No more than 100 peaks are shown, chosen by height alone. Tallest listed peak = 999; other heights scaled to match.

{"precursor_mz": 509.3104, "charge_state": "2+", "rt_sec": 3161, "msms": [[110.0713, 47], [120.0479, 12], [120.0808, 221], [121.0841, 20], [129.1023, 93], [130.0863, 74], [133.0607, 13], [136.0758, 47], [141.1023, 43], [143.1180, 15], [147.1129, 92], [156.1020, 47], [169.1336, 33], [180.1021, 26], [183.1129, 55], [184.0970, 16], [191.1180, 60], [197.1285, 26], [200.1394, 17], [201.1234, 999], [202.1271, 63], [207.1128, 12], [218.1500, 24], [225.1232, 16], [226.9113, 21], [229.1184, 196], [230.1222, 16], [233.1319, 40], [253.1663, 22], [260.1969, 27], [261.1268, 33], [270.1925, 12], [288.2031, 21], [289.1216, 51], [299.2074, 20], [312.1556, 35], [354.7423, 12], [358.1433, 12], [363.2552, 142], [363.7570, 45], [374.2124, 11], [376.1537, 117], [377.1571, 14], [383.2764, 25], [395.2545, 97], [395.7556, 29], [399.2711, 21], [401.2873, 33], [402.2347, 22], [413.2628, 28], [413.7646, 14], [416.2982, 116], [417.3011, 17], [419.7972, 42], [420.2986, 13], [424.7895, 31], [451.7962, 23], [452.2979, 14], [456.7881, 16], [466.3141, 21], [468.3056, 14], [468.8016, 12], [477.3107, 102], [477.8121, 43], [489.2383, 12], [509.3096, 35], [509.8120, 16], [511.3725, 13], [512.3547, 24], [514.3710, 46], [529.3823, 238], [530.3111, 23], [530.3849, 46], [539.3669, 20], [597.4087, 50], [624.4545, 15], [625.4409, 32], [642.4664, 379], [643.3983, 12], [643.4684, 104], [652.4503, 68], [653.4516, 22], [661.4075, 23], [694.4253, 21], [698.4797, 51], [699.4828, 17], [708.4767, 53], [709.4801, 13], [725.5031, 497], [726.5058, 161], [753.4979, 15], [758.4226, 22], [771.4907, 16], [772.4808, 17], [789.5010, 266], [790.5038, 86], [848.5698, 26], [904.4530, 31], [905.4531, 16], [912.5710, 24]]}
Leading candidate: DIM(+15.99)LIRLK
Chance of being right: 99%
Intensity explained: 74%
Backbone bonds with an ion: 7 of 7
Identified fragments: 201.1234 a2, 725.5031 y6-64, 642.4664 y5, 789.5010 y6, 529.3823 y4, 229.1184 b2, 726.5058 y6-64+i, 363.2552 y6-64(2+), 376.1537 b3, 416.2982 y3, 643.4684 y5+i, 477.3107 parent-64(2+), 395.2545 y6(2+), 129.1023 y1-18, 147.1129 y1, 790.5038 y6+i, 130.0863 y1-17, 202.1271 a2+i, 530.3849 y4+i, 363.7570 y6-64(2+)+i, 477.8121 parent-64(2+)+i, 419.7972 y7-64(2+), 233.1319 int IM(+15.99)-28, 312.1556 b3-64, 509.3096 parent(2+), 261.1268 int IM(+15.99), 625.4409 y5-17, 395.7556 y6(2+)+i, 260.1969 y2, 383.2764 int LIR, 512.3547 y4-17, 451.7962 y7(2+), 530.3111 int M(+15.99)LIR, 758.4226 b6, 399.2711 y3-17, 694.4253 b6-64, 772.4808 y6-17, 417.3011 y3+i, 509.8120 parent(2+)+i, 230.1222 b2+i, 377.1571 b3+i, 452.2979 y7(2+)+i, 511.3725 y4-18, 420.2986 y7-64(2+)+i, 270.1925 int IR, 489.2383 b4, 358.1433 b3-18, 374.2124 int IM(+15.99)L

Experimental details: The digesting enzyme was trypsin. The spectra come from Orbitrap Exploris 480, and fragmentation was by HCD.